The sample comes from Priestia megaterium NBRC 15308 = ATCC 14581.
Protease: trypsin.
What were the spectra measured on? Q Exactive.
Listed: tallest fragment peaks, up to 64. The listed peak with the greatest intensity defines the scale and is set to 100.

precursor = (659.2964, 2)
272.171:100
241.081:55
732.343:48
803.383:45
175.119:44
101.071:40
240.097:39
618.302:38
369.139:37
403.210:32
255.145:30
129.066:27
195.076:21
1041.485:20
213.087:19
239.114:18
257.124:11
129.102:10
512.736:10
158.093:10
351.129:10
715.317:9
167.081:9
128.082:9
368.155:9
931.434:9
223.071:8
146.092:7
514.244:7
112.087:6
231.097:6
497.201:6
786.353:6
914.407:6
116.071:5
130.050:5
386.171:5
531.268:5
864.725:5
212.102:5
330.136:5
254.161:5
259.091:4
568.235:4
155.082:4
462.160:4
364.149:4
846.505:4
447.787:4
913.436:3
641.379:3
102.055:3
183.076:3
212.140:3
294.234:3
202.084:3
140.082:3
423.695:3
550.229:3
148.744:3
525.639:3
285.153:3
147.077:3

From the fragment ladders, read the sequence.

From precursor m/z 659.2964 and charge 2+, the neutral mass comes to 1316.578 Da.

Beginning at water plus a proton (19.018), read the y ions from the C-terminus:
y1 175.119: +156.101 = R
y2 272.171: +97.052 = P
y3 403.210: +131.039 = M
y4 531.268: +128.058 = Q
y5 618.302: +87.034 = S
y6 732.343: +114.041 = N
y7 803.383: +71.040 = A
y8 931.434: +128.051 = Q
Delta mass, final y ion to intact peptide (MH+): 386.15 = an unassigned stretch

These steps get as far as [386.15]QANSQMPR, leaving the gaps open.

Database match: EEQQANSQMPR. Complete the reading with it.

- EEQ: calculated 386.144, observed 386.15
The whole peptide comes to 1316.578 Da, against 1316.578 measured.

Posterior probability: 0.99
Interpreted peaks:
175.119  y1
272.171  y2
403.210  y3
531.268  y4
618.302  y5
732.343  y6
803.383  y7
931.434  y8
259.091  b2
158.093  y1-NH3
254.161  y2-H2O
255.145  y2-NH3
514.244  y4-NH3
715.317  y6-NH3
786.353  y7-NH3
913.436  y8-H2O
914.407  y8-NH3
1041.485  y9-H2O
241.081  b2-H2O
369.139  b3-H2O
497.201  b4-H2O
568.235  b5-H2O
102.055  a1
231.097  a2
257.124  internal-QQ
101.071  imm(Q)
112.087  imm(R-NH3)